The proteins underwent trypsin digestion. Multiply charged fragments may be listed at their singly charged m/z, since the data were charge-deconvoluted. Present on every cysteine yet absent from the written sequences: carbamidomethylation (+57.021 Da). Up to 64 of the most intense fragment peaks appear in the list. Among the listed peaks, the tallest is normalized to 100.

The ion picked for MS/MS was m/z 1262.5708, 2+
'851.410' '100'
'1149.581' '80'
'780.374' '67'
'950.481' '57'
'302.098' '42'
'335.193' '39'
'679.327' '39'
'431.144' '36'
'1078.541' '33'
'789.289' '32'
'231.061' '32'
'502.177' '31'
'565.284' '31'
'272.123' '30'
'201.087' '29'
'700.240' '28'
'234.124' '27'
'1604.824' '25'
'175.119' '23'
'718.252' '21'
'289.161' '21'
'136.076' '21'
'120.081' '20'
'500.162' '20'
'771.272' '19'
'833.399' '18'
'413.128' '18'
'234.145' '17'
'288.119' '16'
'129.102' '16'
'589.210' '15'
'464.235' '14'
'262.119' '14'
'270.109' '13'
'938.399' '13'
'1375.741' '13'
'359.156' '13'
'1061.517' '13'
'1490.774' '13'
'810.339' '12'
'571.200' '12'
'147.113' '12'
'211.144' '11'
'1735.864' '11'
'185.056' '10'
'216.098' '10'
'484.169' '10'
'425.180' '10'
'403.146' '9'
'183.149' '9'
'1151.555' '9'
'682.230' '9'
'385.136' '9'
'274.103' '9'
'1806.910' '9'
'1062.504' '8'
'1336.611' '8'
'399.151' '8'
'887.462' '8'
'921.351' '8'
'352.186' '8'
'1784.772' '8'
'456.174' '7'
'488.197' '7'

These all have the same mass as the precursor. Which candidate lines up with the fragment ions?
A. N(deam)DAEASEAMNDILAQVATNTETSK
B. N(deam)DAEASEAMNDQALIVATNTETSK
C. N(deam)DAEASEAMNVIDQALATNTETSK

Candidate A, N(deam)DAEASEAMNDILAQVATNTETSK. Ion types: b and y; matched: 23 for A, 21 for B and 19 for C.

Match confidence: 0.99
Fragment annotation:
| m/z | ion |
|---|---|
| 129.102 | y1-H2O |
| 147.113 | y1 |
| 201.087 | int AE |
| 216.098 | int TN |
| 231.061 | b2 |
| 234.145 | y2 |
| 270.109 | int EAS-H2O |
| 272.123 | int AEA |
| 274.103 | a3 |
| 288.119 | int EAS |
| 302.098 | b3 |
| 335.193 | y3 |
| 359.156 | int AEAS |
| 403.146 | a4 |
| 413.128 | b4-H2O |
| 431.144 | b4 |
| 464.235 | y4 |
| 484.169 | b5-H2O |
| 502.177 | b5 |
| 565.284 | y5 |
| 571.200 | b6-H2O |
| 589.210 | b6 |
| 679.327 | y6 |
| 700.240 | b7-H2O |
| 718.252 | b7 |
| 771.272 | b8-H2O |
| 780.374 | y7 |
| 789.289 | b8 |
| 833.399 | y8-H2O |
| 851.410 | y8 |
| 950.481 | y9 |
| 1061.517 | y10-NH3 |
| 1078.541 | y10 |
| 1149.581 | y11 |
| 1375.741 | y13 |
| 1490.774 | y14 |
| 1604.824 | y15 |
| 1735.864 | y16 |
| 1806.910 | y17 |